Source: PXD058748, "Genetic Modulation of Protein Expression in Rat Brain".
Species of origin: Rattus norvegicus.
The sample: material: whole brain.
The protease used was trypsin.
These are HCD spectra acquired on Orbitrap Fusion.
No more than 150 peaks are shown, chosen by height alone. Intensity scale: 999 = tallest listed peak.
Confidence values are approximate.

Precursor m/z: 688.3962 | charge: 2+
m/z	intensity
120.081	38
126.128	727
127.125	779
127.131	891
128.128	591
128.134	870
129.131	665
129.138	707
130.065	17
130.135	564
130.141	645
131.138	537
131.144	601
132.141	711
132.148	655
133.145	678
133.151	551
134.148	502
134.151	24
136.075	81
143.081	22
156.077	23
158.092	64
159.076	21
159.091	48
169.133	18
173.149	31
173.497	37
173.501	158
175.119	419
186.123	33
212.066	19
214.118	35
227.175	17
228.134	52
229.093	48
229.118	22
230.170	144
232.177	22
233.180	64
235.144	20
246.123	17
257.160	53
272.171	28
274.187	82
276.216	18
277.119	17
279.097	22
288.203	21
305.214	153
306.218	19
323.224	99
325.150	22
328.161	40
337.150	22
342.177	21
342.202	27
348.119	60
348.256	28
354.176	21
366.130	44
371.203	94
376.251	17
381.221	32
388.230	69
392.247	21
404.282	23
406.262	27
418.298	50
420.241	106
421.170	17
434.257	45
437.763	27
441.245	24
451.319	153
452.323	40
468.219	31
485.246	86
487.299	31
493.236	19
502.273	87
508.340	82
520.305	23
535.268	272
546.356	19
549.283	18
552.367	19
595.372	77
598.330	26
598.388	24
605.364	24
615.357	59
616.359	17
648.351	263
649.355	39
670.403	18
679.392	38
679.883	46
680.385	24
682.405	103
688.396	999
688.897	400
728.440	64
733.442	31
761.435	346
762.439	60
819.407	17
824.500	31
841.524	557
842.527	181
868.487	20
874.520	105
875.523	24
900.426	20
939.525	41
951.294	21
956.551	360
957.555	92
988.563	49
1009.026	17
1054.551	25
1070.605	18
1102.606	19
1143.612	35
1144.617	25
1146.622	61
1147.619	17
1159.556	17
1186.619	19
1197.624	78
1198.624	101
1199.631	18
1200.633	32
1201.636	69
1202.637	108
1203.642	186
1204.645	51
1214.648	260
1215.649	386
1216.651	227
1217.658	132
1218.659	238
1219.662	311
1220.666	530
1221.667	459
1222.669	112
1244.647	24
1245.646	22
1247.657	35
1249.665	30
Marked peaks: 175.12 = y1 +R; 274.19 = y2 +V; 388.23 = y3 +N; 502.27 = y4 +N; 615.36 = y5 +L; 728.44 = y6 +L; 841.52 = y7 +L; 956.55 = y8 +D; 420.24 = b1 +(tmtpro)-D; 535.27 = b2 +D; 648.35 = b3 +L; 761.44 = b4 +L; 874.52 = b5 +L; 988.56 = b6 +N; 1102.61 = b7 +N; 158.09 = y1-NH3; 257.16 = y2-NH3; 371.20 = y3-NH3; 485.25 = y4-NH3; 598.33 = y5-NH3; 824.50 = y7-NH3; 939.53 = y8-NH3; 392.25 = a1; 733.44 = a4; 679.39 = parent-H2O²⁺; 679.88 = parent-NH3²⁺; 688.40 = parent²⁺; 186.12 = internal NV-CO; 214.12 = internal NV; 227.18 = internal LL; 228.13 = internal LN; 229.09 = internal NN; 229.12 = internal DL; 328.16 = internal NNV; 342.18 = internal LNN; 342.20 = internal DLL; 441.25 = internal LNNV; 305.21 = intact tag; 126.13 = reporter; 127.13 = reporter; 127.13 = reporter; 128.13 = reporter; 128.13 = reporter; 129.13 = reporter; 129.14 = reporter; 130.14 = reporter; 130.14 = reporter; 131.14 = reporter; 131.14 = reporter; 132.14 = reporter; 132.15 = reporter; 133.15 = reporter; 133.15 = reporter; 134.15 = reporter; 134.15 = reporter; 306.22 = intact tag isotope; 616.36 = y5 isotope; 649.36 = b3 isotope; 680.39 = parent-NH3²⁺ isotope; 688.90 = parent²⁺ isotope; 762.44 = b4 isotope; 842.53 = y7 isotope; 875.52 = b5 isotope; 957.56 = y8 isotope
Interpretation: (tmtpro)-DDLLLNNVR [99%]
Mods: a TMTpro tag on the N-terminus | Formula: C53[13C]7H103N15[15N]2O19 | Theoretical neutral mass: 1374.7792 Da | Explained intensity: 74% | Bonds covered: 8 of 8 | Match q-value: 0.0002 | Precursor neutral mass: 1374.778 Da | Order not shown by the fragments: none